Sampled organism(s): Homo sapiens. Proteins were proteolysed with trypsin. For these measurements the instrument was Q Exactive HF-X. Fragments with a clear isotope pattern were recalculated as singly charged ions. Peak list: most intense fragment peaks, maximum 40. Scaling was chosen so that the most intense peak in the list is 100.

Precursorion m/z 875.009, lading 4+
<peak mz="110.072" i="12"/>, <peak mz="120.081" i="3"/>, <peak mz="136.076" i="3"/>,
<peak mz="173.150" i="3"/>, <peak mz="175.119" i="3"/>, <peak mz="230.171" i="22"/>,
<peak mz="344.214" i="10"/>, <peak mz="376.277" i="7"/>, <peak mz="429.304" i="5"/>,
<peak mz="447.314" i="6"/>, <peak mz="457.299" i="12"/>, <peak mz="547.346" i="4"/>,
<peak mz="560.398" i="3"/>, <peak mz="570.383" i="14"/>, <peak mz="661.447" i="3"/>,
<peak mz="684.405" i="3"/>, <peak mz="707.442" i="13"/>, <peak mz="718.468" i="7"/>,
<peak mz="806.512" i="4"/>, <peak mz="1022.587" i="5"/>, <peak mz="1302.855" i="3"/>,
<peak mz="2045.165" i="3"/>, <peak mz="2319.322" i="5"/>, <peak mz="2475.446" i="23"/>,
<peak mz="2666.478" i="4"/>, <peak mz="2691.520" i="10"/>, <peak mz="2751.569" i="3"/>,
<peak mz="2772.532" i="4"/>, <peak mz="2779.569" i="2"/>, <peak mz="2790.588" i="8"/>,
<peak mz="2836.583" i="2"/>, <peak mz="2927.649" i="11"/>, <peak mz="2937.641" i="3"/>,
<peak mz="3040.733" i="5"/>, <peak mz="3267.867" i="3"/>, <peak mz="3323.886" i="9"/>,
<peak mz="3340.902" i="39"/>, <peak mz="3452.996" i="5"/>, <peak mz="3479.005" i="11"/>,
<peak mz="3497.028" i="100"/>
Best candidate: [TMT6plex]-NLLHVTDTGVGMTREELVK[TMT6plex]NLGTIAK[TMT6plex] (confidence 0.99)
Modifications: a TMT 6/10/11-plex tag on the N-terminus, a TMT 6/10/11-plex tag on K19 and a TMT 6/10/11-plex tag on K26; Chemical formula: C145[13C]12H269N38[15N]3O45S; Explained intensity: 75%; Cleavages seen: 13 of 25; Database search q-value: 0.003; From protein: Endoplasmin (HSP90B1, P14625); Residues: 143-168; Organism: Homo sapiens; Observed mass: 3496.007 Da; Order not shown by the fragments: T6-D7, T8-V18, K19-N20
Annotated peaks: 110.072 = immonium H, 230.171 = tag ion, 344.214 = b1, 376.277 = y1, 429.304 = a2, 447.314 = y2, 457.299 = b2, 560.398 = y3, 570.383 = b3, 661.447 = y4, 707.442 = b4, 718.468 = y5, 806.512 = b5, 1022.587 = b7, 1302.855 = y8, 2475.446 = y19, 2666.478 = b20, 2691.520 = y21, 2751.569 = a21, 2779.569 = b21, 2790.588 = y22, 2836.583 = b22, 2927.649 = y23, 2937.641 = b23, 3040.733 = y24, 3497.028 = precursor